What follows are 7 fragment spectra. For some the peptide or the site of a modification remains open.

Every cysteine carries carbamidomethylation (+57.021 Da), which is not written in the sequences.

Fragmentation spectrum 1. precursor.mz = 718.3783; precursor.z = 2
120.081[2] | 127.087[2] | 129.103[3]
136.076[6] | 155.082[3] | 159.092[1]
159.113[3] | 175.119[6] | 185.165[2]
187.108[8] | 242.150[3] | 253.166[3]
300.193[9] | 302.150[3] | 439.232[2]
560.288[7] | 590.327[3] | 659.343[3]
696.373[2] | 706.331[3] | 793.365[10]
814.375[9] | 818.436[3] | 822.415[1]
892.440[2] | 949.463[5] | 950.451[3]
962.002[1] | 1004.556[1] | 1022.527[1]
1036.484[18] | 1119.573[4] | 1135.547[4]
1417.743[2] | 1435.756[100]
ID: SVLVSGVSGSMNAAR with an M+1 precursor
Estimated confidence: 90%
Formula: C58H103N19O21S | Calculated monoisotopic mass: 1433.7297 Da | Measured neutral mass: 1434.742 Da (M+1 peak)
Peak annotations: y1 = 175.12 | y7 = 706.33 | y8 = 793.37 | y9 = 892.44 | y10 = 949.46 | y11 = 1036.48 | y12 = 1135.55 | b2 = 187.11 | b3 = 300.19 | a2 = 159.11

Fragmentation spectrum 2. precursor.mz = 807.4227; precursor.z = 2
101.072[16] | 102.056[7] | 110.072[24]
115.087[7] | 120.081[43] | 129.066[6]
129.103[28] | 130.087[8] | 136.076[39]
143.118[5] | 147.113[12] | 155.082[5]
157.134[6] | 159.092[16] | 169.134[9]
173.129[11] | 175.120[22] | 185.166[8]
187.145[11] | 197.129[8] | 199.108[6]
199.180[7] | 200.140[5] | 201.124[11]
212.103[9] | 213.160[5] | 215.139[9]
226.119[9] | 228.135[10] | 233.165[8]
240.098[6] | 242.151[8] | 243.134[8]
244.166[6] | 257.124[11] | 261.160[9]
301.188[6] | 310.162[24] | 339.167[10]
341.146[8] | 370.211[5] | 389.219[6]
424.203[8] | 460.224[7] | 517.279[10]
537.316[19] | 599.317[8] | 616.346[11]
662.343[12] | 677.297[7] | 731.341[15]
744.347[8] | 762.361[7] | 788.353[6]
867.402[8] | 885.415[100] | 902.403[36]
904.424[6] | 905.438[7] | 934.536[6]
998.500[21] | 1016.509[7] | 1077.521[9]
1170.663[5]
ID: FLQQVLPGPSSK[Biotin]S
Estimated confidence: 75%
Measured neutral mass: 1612.831 Da
Peak annotations: y2 = 460.22 | y5 = 731.34 | y7 = 885.42 | y8 = 998.50 | b2 = 261.16 | b3 = 389.22 | b4 = 517.28 | b5 = 616.35 | y7-H2O = 867.40 | b5-NH3 = 599.32 | a2 = 233.17 | PGPS internal = 339.17 | LQQ internal = 370.21 | Q immonium = 101.07 | F immonium = 120.08

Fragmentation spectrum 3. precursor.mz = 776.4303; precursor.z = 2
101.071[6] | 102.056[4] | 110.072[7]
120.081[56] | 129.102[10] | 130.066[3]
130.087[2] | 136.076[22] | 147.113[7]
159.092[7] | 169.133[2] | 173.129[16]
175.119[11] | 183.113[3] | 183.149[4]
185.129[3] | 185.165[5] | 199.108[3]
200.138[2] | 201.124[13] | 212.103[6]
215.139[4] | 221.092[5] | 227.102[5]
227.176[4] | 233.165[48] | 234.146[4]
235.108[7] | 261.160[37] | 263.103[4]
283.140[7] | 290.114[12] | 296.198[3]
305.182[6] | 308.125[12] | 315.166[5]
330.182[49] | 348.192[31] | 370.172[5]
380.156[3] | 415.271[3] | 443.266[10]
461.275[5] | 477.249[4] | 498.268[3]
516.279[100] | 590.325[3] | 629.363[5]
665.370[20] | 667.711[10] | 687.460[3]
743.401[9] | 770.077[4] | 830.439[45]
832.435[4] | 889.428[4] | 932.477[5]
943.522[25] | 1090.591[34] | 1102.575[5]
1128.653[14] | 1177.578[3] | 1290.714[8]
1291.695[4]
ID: FLSIFISNIPNASK with an M+1 precursor
Estimated confidence: 99%
Formula: C73H115N17O20 | Calculated monoisotopic mass: 1549.8504 Da | Measured neutral mass: 1550.846 Da (M+1 peak)
Peak annotations: y1 = 147.11 | y2 = 234.15 | y3 = 305.18 | y5 = 516.28 | y6 = 629.36 | y7 = 743.40 | y8 = 830.44 | y9 = 943.52 | y10 = 1090.59 | y12 = 1290.71 | b2 = 261.16 | b3 = 348.19 | b4 = 461.28 | y1-H2O = 129.10 | y1-NH3 = 130.09 | y5-H2O = 498.27 | b3-H2O = 330.18 | b4-H2O = 443.27 | a2 = 233.17 | LS-CO internal = 173.13 | LS-H2O internal = 183.11 | LS internal = 201.12 | PN internal = 212.10 | PNA internal = 283.14 | ISN internal = 315.17 | PNAS internal = 370.17 | F immonium = 120.08

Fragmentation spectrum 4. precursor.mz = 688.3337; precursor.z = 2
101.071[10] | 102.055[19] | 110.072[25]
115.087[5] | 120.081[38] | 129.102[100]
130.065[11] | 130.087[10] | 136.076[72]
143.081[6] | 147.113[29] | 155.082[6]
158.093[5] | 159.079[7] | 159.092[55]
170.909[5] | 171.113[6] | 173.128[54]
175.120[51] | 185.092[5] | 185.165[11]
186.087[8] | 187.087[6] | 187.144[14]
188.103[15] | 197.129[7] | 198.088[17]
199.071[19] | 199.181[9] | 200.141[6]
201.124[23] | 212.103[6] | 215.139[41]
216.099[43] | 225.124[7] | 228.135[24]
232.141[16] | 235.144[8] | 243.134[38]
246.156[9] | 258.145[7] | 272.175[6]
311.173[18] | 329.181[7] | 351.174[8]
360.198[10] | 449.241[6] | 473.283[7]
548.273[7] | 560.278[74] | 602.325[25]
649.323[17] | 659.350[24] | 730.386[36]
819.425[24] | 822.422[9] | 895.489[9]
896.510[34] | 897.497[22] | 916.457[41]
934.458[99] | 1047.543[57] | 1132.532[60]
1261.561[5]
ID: IESEWQEIQGR with an M+1 precursor
Estimated confidence: 90%
Formula: C59H91N17O21 | Calculated monoisotopic mass: 1373.6575 Da | Measured neutral mass: 1374.653 Da (M+1 peak)
Peak annotations: y1 = 175.12 | y2 = 232.14 | y3 = 360.20 | y4 = 473.28 | y5 = 602.33 | y6 = 730.39 | y7 = 916.46 | y9 = 1132.53 | y10 = 1261.56 | b2 = 243.13 | y1-NH3 = 158.09 | b2-H2O = 225.12 | a2 = 215.14 | Q immonium = 101.07 | E immonium = 102.06 | W immonium = 159.09

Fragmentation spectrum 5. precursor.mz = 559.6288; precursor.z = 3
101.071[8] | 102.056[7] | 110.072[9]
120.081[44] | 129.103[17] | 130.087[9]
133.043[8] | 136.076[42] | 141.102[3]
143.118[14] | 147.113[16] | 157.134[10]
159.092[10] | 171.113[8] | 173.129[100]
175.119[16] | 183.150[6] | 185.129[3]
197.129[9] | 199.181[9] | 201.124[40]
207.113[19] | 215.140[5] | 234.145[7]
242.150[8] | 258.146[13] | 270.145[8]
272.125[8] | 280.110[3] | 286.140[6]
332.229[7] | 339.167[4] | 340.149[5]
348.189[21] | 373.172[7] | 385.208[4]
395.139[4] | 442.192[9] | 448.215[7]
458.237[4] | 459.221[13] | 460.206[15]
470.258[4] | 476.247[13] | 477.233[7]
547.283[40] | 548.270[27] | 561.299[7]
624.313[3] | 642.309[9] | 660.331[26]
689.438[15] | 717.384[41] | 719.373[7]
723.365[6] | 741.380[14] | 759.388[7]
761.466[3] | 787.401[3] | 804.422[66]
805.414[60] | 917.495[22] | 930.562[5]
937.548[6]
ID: SLSSLGDVISGLAQNSK with an M+1 precursor
Estimated confidence: 75%
Measured neutral mass: 1675.865 Da (M+1 peak)
Peak annotations: y1 = 147.11 | y2 = 234.15 | y3 = 348.19 | y4 = 476.25 | y5 = 547.28 | y7 = 717.38 | y8 = 804.42 | b2 = 201.12 | b8 = 759.39 | y1-H2O = 129.10 | y1-NH3 = 130.09 | y4-H2O = 458.24 | y4-NH3 = 459.22 | y8-NH3 = 787.40 | b3-H2O = 270.15 | b5-H2O = 470.26 | b7-H2O = 642.31 | b8-H2O = 741.38 | a2 = 173.13 | LG-CO internal = 143.12 | LA-CO internal = 157.13 | LG internal = 171.11 | LA internal = 185.13 | GLA internal = 242.15 | SLG internal = 258.15 | GDV internal = 272.13 | LGD internal = 286.14 | SLGD internal = 373.17 | LGDV internal = 385.21 | Q immonium = 101.07

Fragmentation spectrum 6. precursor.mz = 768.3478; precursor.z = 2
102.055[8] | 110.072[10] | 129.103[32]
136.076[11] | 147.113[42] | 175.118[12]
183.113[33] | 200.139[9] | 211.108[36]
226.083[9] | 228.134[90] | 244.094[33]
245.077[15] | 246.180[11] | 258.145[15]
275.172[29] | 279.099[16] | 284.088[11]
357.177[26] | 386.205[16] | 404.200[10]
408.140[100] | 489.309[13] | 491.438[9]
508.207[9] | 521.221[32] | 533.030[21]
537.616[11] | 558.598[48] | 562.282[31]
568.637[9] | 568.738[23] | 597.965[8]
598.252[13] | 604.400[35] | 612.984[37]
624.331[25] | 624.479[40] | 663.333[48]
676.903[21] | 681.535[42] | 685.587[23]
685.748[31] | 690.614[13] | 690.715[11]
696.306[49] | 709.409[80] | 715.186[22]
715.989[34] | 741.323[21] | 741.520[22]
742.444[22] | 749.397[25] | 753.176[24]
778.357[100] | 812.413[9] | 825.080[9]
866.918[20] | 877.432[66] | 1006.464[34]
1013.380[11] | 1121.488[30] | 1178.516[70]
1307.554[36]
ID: LNEGDEVDTSAEQK with an M+1 precursor
Estimated confidence: 99%
Formula: C61H99N17O29 | Calculated monoisotopic mass: 1533.6795 Da | Measured neutral mass: 1534.681 Da (M+1 peak)
Peak annotations: y1 = 147.11 | y2 = 275.17 | y5 = 562.28 | y6 = 663.33 | y7 = 778.36 | y8 = 877.43 | y9 = 1006.46 | y10 = 1121.49 | y11 = 1178.52 | y12 = 1307.55 | b2 = 228.13 | b3 = 357.18 | y1-H2O = 129.10 | y2-NH3 = 258.15 | y3-H2O = 386.21 | b2-NH3 = 211.11 | a2 = 200.14 | E immonium = 102.06

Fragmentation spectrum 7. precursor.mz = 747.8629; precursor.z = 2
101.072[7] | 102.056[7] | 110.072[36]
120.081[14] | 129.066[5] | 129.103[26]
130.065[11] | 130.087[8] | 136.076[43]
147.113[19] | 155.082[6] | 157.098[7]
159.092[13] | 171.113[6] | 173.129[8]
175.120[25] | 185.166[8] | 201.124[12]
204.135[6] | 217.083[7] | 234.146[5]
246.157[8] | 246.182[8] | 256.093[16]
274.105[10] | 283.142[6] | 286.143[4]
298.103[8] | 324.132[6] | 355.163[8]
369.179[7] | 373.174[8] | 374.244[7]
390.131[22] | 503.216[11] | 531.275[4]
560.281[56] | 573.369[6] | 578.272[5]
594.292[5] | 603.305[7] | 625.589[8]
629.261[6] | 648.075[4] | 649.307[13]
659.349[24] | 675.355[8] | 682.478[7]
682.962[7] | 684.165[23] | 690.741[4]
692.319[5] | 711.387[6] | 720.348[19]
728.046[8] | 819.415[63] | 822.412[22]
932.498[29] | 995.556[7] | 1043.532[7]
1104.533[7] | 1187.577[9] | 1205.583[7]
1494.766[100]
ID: GSPQHAAAVIGDTVGD
Estimated confidence: 80%
Measured neutral mass: 1493.711 Da
Peak annotations: b6 = 578.27 | b7 = 649.31 | b8 = 720.35 | b9 = 819.42 | b10 = 932.50 | b12 = 1104.53 | b13 = 1205.58 | b13++ = 603.31 | y4-H2O = 373.17 | b13-H2O = 1187.58 | b13-H2O++ = 594.29 | GDT-H2O internal = 256.09 | GDT internal = 274.11 | IGD internal = 286.14 | Q immonium = 101.07 | H immonium = 110.07

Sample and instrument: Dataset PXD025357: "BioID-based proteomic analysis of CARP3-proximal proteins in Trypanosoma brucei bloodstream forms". The biological material was derived from Trypanosoma brucei. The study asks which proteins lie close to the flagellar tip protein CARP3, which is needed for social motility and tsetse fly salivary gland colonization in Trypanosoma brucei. The protein sample was treated with trypsin for digestion. For these measurements the instrument was Q Exactive. Multiply charged fragments may be listed at their singly charged m/z, since the data were charge-deconvoluted.